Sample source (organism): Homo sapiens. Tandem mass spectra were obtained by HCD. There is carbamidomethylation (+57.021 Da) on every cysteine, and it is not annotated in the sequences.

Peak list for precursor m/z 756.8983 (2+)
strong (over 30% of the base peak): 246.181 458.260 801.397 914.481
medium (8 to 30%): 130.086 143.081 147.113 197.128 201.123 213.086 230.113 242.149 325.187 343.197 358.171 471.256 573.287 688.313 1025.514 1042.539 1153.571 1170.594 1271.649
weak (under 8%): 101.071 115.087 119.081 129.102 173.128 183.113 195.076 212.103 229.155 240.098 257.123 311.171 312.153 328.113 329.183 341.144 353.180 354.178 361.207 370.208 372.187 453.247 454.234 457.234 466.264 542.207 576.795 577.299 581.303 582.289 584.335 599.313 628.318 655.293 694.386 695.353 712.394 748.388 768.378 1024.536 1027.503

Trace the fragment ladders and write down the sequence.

Precursor (2+) at m/z 756.8983: neutral mass 1511.782 Da.

Here is the y series, read from the C-terminus and starting from water plus a proton (19.018):
y1 147.113: +128.095 = K
y2 246.181: +99.068 = V
y3 361.207: +115.026 = D
y4 458.260: +97.053 = P
y5 573.287: +115.027 = D
y6 688.313: +115.026 = D
y7 801.397: +113.084 = L/I
y8 914.481: +113.084 = L/I
y9 1042.539: +128.058 = Q
y10 1170.594: +128.055 = Q
y11 1271.649: +101.055 = T
From the last y ion to the intact peptide (MH+): 241.14 = a gap that fits L/I + Q (order open)

b-ion series, N-terminus onward, starting at 1.007 (a proton):
b2 143.081: +142.074 = tentatively A + A
b3 242.149: +99.068 = V
b4 343.197: +101.048 = T
b5 471.256: +128.059 = Q
b6 599.313: +128.057 = Q
b7 712.394: +113.081 = L/I

The steps fix [gap 142.074]VTQQLLDDPDVK, where a mass stands for residues that they leave open. Mass does not tell L from I, so L stands for either.

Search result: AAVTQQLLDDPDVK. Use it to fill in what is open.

The gap of 142.074 is AA, calculated 142.074.
The peptide's calculated mass is 1511.783 Da.

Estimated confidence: firm, 99%
Peak identities: y1 147.113; y2 246.181; y3 361.207; y4 458.260; y5 573.287; y6 688.313; y7 801.397; y8 914.481; y9 1042.539; y10 1170.594; y11 1271.649; b2 143.081; b3 242.149; b4 343.197; b5 471.256; b6 599.313; b7 712.394; y1-H2O 129.102; y1-NH3 130.086; y2-NH3 229.155; y9-H2O 1024.536; y9-NH3 1025.514; y10-NH3 1153.571; y10-H2O²⁺ 576.795; b4-H2O 325.187; b5-H2O 453.247; b5-NH3 454.234; b6-H2O 581.303; b6-NH3 582.289; b7-H2O 694.386; a2 115.087; precursor-NH3²⁺ 748.388; internal-VT-CO 173.128; internal-VT-H2O 183.113; internal-VT 201.123; internal-TQ-H2O 212.103; internal-DP 213.086; internal-TQ 230.113; internal-QQ 257.123; internal-VTQ-H2O 311.171; internal-PDV 312.153; internal-DDP 328.113; internal-VTQ 329.183; internal-TQQ 358.171; internal-QQL 370.208; Imm-Q 101.071; y10-H2O²⁺ M+1 577.299